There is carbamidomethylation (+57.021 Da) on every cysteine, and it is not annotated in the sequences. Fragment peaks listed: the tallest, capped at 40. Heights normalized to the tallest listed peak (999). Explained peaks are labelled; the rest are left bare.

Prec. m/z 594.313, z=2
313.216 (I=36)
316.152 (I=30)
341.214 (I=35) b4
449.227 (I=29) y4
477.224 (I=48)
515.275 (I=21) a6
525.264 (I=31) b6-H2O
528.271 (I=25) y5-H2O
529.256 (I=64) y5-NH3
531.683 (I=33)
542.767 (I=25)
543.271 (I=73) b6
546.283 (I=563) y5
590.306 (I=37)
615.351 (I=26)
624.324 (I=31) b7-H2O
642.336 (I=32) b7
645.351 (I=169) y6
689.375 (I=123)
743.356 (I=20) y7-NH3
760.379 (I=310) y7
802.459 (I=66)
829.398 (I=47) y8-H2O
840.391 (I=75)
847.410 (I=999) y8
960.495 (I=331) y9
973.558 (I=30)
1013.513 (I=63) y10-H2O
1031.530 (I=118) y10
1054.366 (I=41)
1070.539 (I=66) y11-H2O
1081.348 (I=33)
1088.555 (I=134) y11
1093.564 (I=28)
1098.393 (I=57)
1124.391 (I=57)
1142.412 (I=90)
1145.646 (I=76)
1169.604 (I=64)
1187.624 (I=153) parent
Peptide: VGALSDVPSNTK
Confidence: firm
Cleavages seen: 8 of 11
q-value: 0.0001
Source protein: Uncharacterized protein (PDIGIT_LOCUS3147, A0A9W4XM44)
Location: 428-439
Protein's organism: Periconia digitata
Peptide ends: one end was not made by the enzyme
Order not fixed by the main ion series: S9-K12

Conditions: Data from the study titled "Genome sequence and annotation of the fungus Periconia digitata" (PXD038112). The sample originates from Periconia digitata. Enzyme: trypsin. Spectra from timsTOF Pro.